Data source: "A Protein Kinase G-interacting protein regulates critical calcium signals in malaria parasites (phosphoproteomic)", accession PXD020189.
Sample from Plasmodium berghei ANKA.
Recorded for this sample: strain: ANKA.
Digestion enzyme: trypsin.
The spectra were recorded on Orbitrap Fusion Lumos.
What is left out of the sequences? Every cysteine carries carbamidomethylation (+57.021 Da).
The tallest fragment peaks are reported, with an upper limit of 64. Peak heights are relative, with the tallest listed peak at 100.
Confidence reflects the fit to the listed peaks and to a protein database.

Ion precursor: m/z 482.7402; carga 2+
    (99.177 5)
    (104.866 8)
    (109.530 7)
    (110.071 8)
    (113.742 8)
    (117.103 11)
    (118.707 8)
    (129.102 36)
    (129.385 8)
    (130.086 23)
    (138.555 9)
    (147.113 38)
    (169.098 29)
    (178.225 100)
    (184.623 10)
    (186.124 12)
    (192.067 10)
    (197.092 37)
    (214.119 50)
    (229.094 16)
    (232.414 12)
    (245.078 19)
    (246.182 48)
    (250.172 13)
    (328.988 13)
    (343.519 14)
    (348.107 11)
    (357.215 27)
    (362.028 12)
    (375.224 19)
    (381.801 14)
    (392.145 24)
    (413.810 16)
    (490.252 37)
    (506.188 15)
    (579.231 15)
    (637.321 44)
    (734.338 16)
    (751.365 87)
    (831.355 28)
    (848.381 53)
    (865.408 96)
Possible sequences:
1. VNNFDEVK (0.99)
Mods: none
Monoisotopic mass: 963.4662 Da
Bond coverage: 7 of 7
Protein's organism: Plasmodium berghei
Neutral mass: 963.466 Da
Fragment matches: {"y1-H2O": 129.102, "y1-NH3": 130.086, "y1": 147.113, "a2": 186.124, "b2-NH3": 197.092, "b2": 214.119, "NN internal": 229.094, "DE internal": 245.078, "y2": 246.182, "y3-H2O": 357.215, "y3": 375.224, "FDE internal": 392.145, "y4": 490.252, "NFDE internal": 506.188, "y5": 637.321, "y6-NH3": 734.338, "y6": 751.365, "y7-NH3": 848.381, "y7": 865.408}